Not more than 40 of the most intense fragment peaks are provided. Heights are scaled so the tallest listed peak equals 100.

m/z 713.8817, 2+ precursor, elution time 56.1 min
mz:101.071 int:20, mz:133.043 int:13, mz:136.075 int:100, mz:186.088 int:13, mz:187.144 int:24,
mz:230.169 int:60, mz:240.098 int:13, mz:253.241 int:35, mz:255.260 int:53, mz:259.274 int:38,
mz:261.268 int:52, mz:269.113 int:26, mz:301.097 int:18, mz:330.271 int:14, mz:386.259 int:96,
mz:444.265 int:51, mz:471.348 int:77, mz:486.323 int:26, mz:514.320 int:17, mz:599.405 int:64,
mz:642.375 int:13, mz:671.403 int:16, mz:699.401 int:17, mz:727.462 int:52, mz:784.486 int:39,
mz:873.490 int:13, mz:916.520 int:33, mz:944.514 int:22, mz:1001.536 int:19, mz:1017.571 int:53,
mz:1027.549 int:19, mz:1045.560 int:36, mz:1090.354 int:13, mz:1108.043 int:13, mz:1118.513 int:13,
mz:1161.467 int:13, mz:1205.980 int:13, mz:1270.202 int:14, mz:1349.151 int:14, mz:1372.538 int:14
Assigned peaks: 269.113 [y2 +YS], 471.348 [b2 +IK[+229.1629]], 599.405 [b3 +Q], 727.462 [b4 +Q], 784.486 [b5 +G], 944.514 [b6 +C[+57.0215]], 1045.560 [b7 +T], 1027.549 [b7-H2O], 916.520 [a6], 1017.571 [a7], 671.403 [int. K[+229.1629]QQG], 101.071 [Imm-Q], 133.043 [Imm-C(cam)], 136.075 [Imm-Y], 230.169 [whole tag]
Matches:
1. IK[+229.1629]QQGC[+57.0215]TIYS (secure)
PTMs: a TMT 6/10/11-plex tag on K2 and carbamidomethylation on C6
Theoretical neutral mass: 1425.7489 Da
Mass error: -0.0 ppm
Intensity explained: 51%
Bond coverage: 7 of 9
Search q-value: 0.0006
Order not fixed by the main ion series: I1-K2, Y9-S10

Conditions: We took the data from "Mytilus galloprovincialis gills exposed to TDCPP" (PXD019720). Biological source: Mytilus galloprovincialis. Digestion: trypsin. Spectrometer: LTQ Orbitrap Elite.